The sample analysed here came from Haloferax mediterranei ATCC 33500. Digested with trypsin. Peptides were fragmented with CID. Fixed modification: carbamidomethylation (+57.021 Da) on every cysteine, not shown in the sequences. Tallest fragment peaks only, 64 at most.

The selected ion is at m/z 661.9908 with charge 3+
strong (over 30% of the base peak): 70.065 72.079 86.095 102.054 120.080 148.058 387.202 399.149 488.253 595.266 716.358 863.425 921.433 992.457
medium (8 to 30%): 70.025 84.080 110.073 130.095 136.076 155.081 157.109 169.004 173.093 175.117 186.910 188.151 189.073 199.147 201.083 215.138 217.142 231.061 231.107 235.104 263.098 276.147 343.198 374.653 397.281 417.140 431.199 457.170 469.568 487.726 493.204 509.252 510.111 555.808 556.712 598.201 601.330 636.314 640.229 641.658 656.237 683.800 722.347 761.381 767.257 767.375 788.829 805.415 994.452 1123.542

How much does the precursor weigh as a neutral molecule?
1982.951 Da, i.e. (m/z − 1.00728) × 3.

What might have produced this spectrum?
{"APDDPVPAGTAEFDTLPDR": "90%"}

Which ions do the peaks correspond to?
86.095 -> imm. L/I, 595.266 -> b_6, 863.425 -> y_7, 387.202 -> y_3, 120.080 -> imm. F, 102.054 -> imm. E, 399.149 -> b_4, 72.079 -> imm. V, 921.433 -> b_10, 70.065 -> imm. P, 992.457 -> b_11, 716.358 -> y_6, 175.117 -> y_1, 487.726 -> y_8-H2O++, 601.330 -> y_5, 157.109 -> y_1-H2O

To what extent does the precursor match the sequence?
The error is +14.3 ppm relative to the theoretical m/z of 661.9813.

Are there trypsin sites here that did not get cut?
No missed cleavages.